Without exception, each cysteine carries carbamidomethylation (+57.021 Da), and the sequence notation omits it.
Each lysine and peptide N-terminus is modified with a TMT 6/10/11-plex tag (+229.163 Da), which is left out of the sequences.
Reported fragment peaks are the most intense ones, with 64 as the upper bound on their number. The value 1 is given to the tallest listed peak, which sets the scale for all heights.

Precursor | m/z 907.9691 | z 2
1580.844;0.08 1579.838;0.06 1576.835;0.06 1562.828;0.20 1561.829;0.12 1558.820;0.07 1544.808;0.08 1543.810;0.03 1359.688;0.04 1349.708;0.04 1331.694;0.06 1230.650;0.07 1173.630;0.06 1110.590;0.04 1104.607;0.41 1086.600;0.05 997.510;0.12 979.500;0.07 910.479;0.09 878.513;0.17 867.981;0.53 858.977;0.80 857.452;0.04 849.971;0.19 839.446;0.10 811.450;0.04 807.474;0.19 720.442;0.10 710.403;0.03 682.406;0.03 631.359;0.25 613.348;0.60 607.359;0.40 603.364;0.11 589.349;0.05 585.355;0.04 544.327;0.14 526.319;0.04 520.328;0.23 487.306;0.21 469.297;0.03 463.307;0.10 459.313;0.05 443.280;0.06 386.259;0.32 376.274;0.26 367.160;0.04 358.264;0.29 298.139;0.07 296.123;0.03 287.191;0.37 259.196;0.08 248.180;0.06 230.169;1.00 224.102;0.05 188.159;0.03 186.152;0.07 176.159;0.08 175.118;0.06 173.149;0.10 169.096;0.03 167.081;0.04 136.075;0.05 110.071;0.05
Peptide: GVTGS(ph)PEASISGSK
Reliability: very high, 99%
Modifications: phosphorylation on S5; Chemical formula: C68[13C]8H130N17[15N]2O29P; Matched intensity: 70%; Backbone bonds with an ion: 12 of 13; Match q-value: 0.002; Precursor neutral mass: 1813.924 Da; Cleavage: one end was not made by the enzyme; Residues the ladder does not order: P6-E7
Fragment ions:
230.17 cleaved tag
259.20 a1
287.19 b1
298.14 int. PEA
358.26 a2
376.27 y1
386.26 b2
459.31 a3
463.31 y2
469.30 b3-H2O
487.31 b3
520.33 y3
526.32 b4-H2O
544.33 b4
589.35 y4-H2O
607.36 y4
613.35 b5-H3PO4
710.40 b6-H3PO4
720.44 y5
807.47 y6
839.45 b7-H3PO4
858.98 p-H3PO4++
878.51 y7
910.48 b8-H3PO4
997.51 b9-H3PO4
1086.60 y9-H2O
1104.61 y9
1110.59 b10-H3PO4
1173.63 y10-H3PO4
1230.65 y11-H3PO4
1331.69 y12-H3PO4

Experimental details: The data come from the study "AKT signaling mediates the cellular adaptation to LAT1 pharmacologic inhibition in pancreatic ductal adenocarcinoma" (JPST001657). Source species: Homo sapiens. The protease here was trypsin. Spectra were acquired on Q Exactive.